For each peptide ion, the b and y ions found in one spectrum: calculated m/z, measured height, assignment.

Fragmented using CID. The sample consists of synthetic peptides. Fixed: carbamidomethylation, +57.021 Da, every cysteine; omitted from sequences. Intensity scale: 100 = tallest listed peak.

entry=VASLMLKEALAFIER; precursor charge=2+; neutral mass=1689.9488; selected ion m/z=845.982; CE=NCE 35
# m/z (Th)  Intensity (%)  label
258.145  1  b3
304.162  2  y2
371.229  3  b4
417.246  8  y3
474.761  3  y8(2+)
502.269  7  b5
538.809  3  y9(2+)
564.314  24  y4
595.351  3  y10(2+)
615.353  9  b6
635.351  40  y5
660.871  7  y11(2+)
717.413  9  y12(2+)
743.448  4  b7
748.435  29  y6
760.929  22  y13(2+)
796.447  8  y14(2+)
819.472  49  y7
872.491  13  b8
943.528  14  b9
948.515  100  y8
1056.612  13  b10
1076.610  78  y9
1127.649  10  b11
1189.694  47  y10
1274.718  5  b12
1320.734  21  y11
1387.802  3  b13
1433.818  1  y12
1516.844  4  b14
1520.850  2  y13
//

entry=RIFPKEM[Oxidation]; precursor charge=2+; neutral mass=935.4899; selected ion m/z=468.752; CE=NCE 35
# m/z (Th)  Intensity (%)  label
166.053  16  y1
257.660  3  b4(2+)
260.625  2  y4(2+)
270.192  6  b2
295.096  11  y2
321.708  6  b5(2+)
334.160  1  y5(2+)
386.229  51  b6(2+)
390.702  4  y6(2+)
417.261  72  b3
423.191  9  y3
514.314  8  b4
520.244  45  y4
642.409  100  b5
667.312  8  y5
771.451  43  b6
780.396  5  y6
//

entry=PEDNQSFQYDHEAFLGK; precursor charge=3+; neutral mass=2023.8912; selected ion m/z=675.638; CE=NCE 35
# m/z (Th)  Intensity (%)  label
204.134  4  y2
227.103  6  b2
268.166  2  y5(2+)
317.218  4  y3
342.130  7  b3
401.216  12  y7(2+)
456.173  4  b4
458.730  6  y8(2+)
464.287  5  y4
535.324  10  y5
540.261  9  y9(2+)
584.231  11  b5
604.291  10  y10(2+)
664.366  20  y6
681.273  2  b11(2+)
721.341  26  y12(2+)
745.795  6  b12(2+)
781.313  5  b13(2+)
785.370  9  y13(2+)
801.425  14  y7
818.332  7  b7
842.392  28  y14(2+)
854.847  22  b14(2+)
899.905  100  y15(2+)
911.389  27  b15(2+)
916.452  16  y8
939.900  16  b16(2+)
946.390  5  b8
964.427  36  y16(2+)
1079.516  10  y9
1109.453  3  b9
1207.574  5  y10
1224.480  5  b10
1354.643  2  y11
//

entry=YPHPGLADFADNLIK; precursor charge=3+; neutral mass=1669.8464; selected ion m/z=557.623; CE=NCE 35
# m/z (Th)  Intensity (%)  label
187.144  1  y3(2+)
260.197  8  y2
261.123  3  b2
333.174  2  b6(2+)
337.198  4  y6(2+)
368.692  14  b7(2+)
373.281  3  y3
398.182  11  b3
410.732  36  y7(2+)
426.206  54  b8(2+)
468.245  12  y8(2+)
487.324  10  y4
495.235  2  b4
499.740  60  b9(2+)
503.764  6  y9(2+)
535.259  47  b10(2+)
592.772  10  b11(2+)
602.351  73  y5
637.343  20  y12(2+)
649.794  2  b12(2+)
665.341  16  b6
673.388  100  y6
706.336  22  b13(2+)
736.378  24  b7
754.399  20  y14(2+)
762.878  48  b14(2+)
820.456  30  y7
851.405  31  b8
935.483  14  y8
998.473  5  b9
1006.520  1  y9
//

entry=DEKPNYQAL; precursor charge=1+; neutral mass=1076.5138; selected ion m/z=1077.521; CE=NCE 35
# m/z (Th)  Intensity (%)  label
470.225  1  b4
494.261  4  y4
584.267  5  b5
608.304  1  y5
705.357  100  y6
747.331  24  b6
833.452  29  y7
875.389  32  b7
946.427  38  b8
962.494  67  y8
//

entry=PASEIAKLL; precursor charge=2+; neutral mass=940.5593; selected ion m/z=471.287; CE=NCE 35
# m/z (Th)  Intensity (%)  label
169.097  32  b2
245.186  36  y2
256.129  15  b3
349.198  6  b7(2+)
373.281  25  y3
385.172  32  b4
405.740  100  b8(2+)
422.761  6  y8(2+)
444.318  40  y4
498.256  25  b5
557.402  25  y5
569.293  34  b6
686.445  8  y6
697.388  89  b7
773.477  96  y7
810.472  26  b8
844.514  17  y8
//

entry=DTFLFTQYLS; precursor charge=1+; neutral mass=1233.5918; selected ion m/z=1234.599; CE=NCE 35
# m/z (Th)  Intensity (%)  label
611.304  3  y5
624.303  3  b5
725.350  4  b6
758.372  3  y6
853.409  7  b7
871.456  2  y7
1016.472  49  b8
1018.524  4  y8
1119.572  1  y9
1129.556  100  b9
//